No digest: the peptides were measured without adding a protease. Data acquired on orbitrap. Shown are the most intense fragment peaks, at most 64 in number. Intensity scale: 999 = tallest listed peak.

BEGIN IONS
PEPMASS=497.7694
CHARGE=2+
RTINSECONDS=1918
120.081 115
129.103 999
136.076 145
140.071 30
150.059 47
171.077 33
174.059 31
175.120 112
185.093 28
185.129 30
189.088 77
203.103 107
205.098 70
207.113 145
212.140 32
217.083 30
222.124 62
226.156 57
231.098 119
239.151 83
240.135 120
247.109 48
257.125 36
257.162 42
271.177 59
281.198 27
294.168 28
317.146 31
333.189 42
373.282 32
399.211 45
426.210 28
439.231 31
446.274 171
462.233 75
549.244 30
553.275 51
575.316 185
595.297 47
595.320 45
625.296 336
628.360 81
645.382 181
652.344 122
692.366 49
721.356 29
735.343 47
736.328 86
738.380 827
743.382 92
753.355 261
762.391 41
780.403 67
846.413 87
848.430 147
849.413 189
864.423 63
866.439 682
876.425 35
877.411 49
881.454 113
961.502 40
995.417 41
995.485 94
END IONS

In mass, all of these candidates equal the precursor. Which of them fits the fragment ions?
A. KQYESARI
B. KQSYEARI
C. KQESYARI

Answer: A, KQYESARI. The b and y ions that match come to 5 for A, 3 for B and 3 for C.

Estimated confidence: good
Alternatives: KQYGRETL (speculative)
Identified fragments (first sequence): 738.380: y6; 866.439: y7; 849.413: y7-NH3; 575.316: y5; 446.274: y4; 848.430: y7-H2O; 136.076: imm(Y); 240.135: b2-NH3; 846.413: b7-NH3; 239.151: b2-H2O; 271.177: y2-NH3; 257.162: b2; 721.356: y6-NH3